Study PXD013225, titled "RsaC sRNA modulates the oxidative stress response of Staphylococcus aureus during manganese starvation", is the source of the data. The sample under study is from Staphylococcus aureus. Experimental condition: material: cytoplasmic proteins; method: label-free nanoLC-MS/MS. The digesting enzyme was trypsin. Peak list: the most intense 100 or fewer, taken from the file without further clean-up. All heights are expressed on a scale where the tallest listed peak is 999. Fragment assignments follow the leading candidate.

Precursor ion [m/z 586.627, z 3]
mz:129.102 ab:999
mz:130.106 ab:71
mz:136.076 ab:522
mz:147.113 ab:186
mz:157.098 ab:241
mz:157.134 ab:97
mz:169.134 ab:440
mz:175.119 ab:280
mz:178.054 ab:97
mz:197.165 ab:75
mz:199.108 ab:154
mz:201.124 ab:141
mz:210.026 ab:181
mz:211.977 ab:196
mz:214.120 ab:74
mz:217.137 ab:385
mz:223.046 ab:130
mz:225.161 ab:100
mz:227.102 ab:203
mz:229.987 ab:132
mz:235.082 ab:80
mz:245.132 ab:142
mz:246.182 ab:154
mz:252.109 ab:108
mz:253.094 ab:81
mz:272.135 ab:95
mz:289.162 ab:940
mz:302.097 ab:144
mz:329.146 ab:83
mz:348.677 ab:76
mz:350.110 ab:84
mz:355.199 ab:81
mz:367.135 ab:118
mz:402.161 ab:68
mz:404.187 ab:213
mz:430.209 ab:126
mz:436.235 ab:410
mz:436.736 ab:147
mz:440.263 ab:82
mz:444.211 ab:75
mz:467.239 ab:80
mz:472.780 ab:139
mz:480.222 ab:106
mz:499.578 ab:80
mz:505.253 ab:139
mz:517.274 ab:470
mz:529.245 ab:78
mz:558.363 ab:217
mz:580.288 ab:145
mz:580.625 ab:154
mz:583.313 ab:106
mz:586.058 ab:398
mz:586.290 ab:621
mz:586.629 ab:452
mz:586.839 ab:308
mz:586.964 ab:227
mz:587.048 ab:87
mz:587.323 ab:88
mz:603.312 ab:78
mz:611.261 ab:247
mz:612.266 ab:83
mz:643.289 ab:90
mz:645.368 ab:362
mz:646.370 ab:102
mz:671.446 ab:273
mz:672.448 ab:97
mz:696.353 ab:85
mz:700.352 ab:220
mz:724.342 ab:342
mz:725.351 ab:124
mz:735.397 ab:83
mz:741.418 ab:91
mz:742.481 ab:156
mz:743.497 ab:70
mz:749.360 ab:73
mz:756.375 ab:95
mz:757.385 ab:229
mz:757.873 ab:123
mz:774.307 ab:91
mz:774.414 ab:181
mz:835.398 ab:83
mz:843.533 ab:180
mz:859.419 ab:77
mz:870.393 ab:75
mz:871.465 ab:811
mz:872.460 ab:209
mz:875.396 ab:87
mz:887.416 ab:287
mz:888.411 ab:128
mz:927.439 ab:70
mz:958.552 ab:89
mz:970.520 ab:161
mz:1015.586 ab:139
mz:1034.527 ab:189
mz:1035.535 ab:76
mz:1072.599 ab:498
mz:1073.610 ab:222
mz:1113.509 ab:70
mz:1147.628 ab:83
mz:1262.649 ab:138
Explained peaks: 175.12 is y1 +R | 289.16 is y2 +N | 404.19 is y3 +D | 517.27 is y4 +I | 645.37 is y5 +K | 774.41 is y6 +E | 871.47 is y7 +P | 436.24 is y7^2 | 1034.53 is y8 +Y | 1262.65 is y10 +DL | 700.35 is y11^2 +H | 467.24 is y11^3 | 505.25 is y12^3 +N | 245.13 is b2 +LM | 611.26 is b5 +NHD | 724.34 is b6 +L | 887.42 is b7 +Y | 444.21 is b7^2 | 1113.51 is b9 +PE | 272.14 is y2-NH3 | 217.14 is a2 | 696.35 is a6 | 859.42 is a7 | 586.63 is parent^3 | 199.11 is internal PE-CO | 227.10 is internal PE | 252.11 is internal NH | 253.09 is internal HD | 355.20 is internal PEK | 367.14 is internal NHD | 480.22 is internal NHDL | 583.31 is internal PEKID | 136.08 is imm. Y | 436.74 is y7^2 M+1 | 586.96 is parent^3 M+1 | 612.27 is b5 M+1 | 646.37 is y5 M+1 | 725.35 is b6 M+1 | 872.46 is y7 M+1 | 1035.54 is y8 M+1
Rank 1: LMNHDLYPEKIDNR (confident, 99%)
Formula: C76H120N22O24S | Monoisotopic mass: 1756.8567 Da | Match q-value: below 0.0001 | Source protein: NADPH-dependent 7-cyano-7-deazaguanine reductase (queF, Q99VP5) | Protein positions: 153-166 | Protein's organism: Staphylococcus aureus